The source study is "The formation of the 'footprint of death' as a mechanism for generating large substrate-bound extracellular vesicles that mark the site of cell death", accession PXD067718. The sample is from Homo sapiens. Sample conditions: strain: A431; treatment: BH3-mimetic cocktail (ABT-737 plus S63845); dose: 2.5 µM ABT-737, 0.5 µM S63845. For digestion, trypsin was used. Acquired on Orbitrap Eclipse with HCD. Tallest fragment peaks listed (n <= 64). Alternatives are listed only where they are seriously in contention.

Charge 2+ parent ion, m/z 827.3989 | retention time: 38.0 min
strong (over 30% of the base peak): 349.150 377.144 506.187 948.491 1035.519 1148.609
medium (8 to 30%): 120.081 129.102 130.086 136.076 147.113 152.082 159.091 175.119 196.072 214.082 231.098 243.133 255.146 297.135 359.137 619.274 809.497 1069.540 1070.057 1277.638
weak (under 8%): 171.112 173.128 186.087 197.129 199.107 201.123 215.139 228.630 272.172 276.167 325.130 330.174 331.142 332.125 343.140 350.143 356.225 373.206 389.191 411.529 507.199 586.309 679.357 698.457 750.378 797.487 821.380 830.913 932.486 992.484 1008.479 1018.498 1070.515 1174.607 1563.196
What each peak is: 175.119 [y1], 276.167 [y2], 679.357 [y6], 750.378 [y7], 948.491 [y9], 1035.519 [y10], 1148.609 [y11], 1277.638 [y12], 214.082 [b2], 377.144 [b3], 506.187 [b4], 619.274 [b5], 1018.498 [y10-NH3], 196.072 [b2-H2O], 359.137 [b3-H2O], 186.087 [a2], 349.150 [a3], 171.112 [int. PT-CO], 173.128 [int. LS-CO], 199.107 [int. PT], 201.123 [int. LS], 215.139 [int. EL-CO], 243.133 [int. EL], 120.081 [immonium F], 136.076 [immonium Y]
Top hit: [Acetyl]-NGYELSPTAAANFTR [85%]
Modifications: acetylation on the N-terminus; Formula: C72H108N20O25; Matched intensity: 64%; Protein: Proteasome subunit beta type-2 (PSMB2, P49721); Species: Homo sapiens